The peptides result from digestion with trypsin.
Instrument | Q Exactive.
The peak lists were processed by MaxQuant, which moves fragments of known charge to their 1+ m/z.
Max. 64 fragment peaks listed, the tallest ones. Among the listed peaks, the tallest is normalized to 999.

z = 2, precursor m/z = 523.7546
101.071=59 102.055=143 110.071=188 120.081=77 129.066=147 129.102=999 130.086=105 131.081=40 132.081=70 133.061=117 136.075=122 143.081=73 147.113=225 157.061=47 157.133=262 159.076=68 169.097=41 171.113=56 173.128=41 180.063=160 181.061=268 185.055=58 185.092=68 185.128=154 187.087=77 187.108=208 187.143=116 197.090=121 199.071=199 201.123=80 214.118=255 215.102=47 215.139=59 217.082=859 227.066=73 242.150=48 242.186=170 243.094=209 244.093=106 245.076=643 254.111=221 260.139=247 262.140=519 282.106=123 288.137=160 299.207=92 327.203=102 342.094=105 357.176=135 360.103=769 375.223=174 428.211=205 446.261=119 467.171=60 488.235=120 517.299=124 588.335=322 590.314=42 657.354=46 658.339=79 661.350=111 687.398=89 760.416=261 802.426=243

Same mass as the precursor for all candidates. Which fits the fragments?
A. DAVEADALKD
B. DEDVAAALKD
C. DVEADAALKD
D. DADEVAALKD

B (DEDVAAALKD).

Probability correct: 99%
Fragment matches:
102.06  Imm-E
214.12  internal AAA
217.08  a_2
227.07  b_2-H2O
242.15  internal VAA
245.08  b_2
262.14  y_2
327.20  internal AAAL
342.09  b_3-H2O
357.18  internal DVAA
360.10  b_3
375.22  y_3
446.26  y_4
517.30  y_5
588.34  y_6
687.40  y_7
802.43  y_8